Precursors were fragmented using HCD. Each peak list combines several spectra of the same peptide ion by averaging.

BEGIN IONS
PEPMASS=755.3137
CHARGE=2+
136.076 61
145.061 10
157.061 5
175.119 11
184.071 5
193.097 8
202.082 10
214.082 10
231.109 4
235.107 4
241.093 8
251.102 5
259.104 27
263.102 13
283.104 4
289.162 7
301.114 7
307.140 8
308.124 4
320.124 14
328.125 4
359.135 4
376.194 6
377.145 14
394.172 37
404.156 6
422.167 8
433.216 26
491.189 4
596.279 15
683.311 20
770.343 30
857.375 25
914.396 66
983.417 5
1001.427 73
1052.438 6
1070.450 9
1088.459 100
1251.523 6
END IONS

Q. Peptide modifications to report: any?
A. Negative.

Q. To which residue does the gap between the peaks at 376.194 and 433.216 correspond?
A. The gap amounts to 57.022; the matching residue is glycine (G) at residue mass 57.021.

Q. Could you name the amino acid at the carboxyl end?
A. R, that is, arginine.

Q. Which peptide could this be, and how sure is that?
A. SGGGYSSGSSSYGSGGR - 0.99

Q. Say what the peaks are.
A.
- y12, 1088.459
- y11, 1001.427
- y10, 914.396
- Y immonium, 136.076
- a5, 394.172
- y8, 770.343
- b4, 259.104
- y5, 433.216
- y9, 857.375
- y7, 683.311
- y6, 596.279
- y1, 175.119
- b3, 202.082
- b2, 145.061
- y12-H2O, 1070.450
- b4-H2O, 241.093
- b5, 422.167
- y3, 289.162
- b5-H2O, 404.156
- y13, 1251.523
- y4, 376.194
- int YS, 251.102
- b3-H2O, 184.071
- y11-H2O, 983.417
- a4, 231.109
- b6-H2O, 491.189
- int GYS, 308.124

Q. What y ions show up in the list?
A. y1, y3, y4, y5, y6, y7, y8, y9, y10, y11, y12 and y13.

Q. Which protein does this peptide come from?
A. Keratin, type II cytoskeletal 2 epidermal (KRT2, P35908), residues 528 to 544.

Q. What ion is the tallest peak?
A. m/z 1088.459 represents y12, namely the last 12 residues (SSGSSSYGSGGR), charge 1+.

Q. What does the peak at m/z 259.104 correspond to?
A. The peak at m/z 259.104 is the ion b4, which here means the first 4 residues (SGGG), charge 1+.